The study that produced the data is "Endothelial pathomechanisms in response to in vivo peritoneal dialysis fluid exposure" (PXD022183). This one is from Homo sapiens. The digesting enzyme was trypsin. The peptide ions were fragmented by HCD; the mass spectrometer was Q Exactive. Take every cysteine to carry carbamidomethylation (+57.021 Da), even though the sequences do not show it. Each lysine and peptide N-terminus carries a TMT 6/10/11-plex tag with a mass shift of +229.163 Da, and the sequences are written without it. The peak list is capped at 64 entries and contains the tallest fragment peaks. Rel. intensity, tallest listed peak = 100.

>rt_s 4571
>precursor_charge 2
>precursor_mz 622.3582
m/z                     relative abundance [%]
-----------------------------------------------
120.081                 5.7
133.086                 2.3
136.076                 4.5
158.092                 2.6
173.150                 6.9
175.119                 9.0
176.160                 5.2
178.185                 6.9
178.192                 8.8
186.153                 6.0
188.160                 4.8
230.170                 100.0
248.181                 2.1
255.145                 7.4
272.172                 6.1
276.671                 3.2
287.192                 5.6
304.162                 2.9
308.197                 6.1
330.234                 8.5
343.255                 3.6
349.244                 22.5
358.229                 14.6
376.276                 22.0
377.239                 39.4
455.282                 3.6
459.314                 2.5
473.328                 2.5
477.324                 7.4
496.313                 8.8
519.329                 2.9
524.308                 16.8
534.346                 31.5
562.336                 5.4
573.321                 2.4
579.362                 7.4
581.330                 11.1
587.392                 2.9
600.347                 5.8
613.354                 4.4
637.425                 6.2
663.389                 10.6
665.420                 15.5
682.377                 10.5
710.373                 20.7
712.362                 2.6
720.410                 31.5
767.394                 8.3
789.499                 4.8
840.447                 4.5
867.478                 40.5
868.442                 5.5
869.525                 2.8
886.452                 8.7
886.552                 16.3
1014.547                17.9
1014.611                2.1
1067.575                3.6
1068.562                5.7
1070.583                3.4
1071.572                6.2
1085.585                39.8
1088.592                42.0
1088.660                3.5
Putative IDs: {"FFGEGTK": "99%"}
Elemental formula: C53[13C]8H92N10[15N]2O15
Monoisotopic mass: 1242.7014 Da
Precursor mass error: +0.3 ppm
Bonds covered: 6 of 6
From protein: Apolipoprotein B-100 (APOB, P04114)
What each peak is:
120.081  imm. F
230.170  tag ion
349.244  a(1)
376.276  y(1)
377.239  b(1)
459.314  y(2)-H2O
477.324  y(2)
496.313  a(2)
524.308  b(2)
534.346  y(3)
581.330  b(3)
613.354  precursor-H2O++
663.389  y(4)
682.377  a(4)
710.373  b(4)
720.410  y(5)
767.394  b(5)
840.447  a(6)
867.478  y(6)
868.442  b(6)